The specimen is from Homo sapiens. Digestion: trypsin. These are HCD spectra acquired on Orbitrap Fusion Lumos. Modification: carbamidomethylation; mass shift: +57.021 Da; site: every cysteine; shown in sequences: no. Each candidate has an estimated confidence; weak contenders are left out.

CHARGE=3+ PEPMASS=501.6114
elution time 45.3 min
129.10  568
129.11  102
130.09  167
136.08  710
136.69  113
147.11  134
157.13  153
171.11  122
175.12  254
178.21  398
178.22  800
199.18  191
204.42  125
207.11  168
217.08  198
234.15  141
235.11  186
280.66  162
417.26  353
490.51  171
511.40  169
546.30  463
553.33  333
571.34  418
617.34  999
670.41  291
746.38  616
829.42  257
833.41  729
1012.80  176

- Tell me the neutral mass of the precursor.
  Multiplying (m/z − 1.00728) by 3 gives a neutral mass of 1501.812 Da.

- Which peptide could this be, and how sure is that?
  #1 KIEISVSEAEK[GG]R (confidence 99%)

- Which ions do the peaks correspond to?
    175.12 y1
  217.08 int SE
  234.15 b4-NH3 2+
  417.26 y2
  546.30 y3
  553.33 b5-H2O
  571.34 b5
  617.34 y4
  670.41 b6
  746.38 y5
  833.41 y6

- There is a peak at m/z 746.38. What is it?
  m/z 746.38 is labelled y5, which refers to the last 5 residues (EAEKR), charge 1+.

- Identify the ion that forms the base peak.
  Ion: y4. m/z: 617.34. Corresponds to the last 4 residues (AEKR), charge 1+.

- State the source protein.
  Sorting nexin-4 (SNX4, O95219), residues 57 to 68.

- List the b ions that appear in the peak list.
  b5 and b6.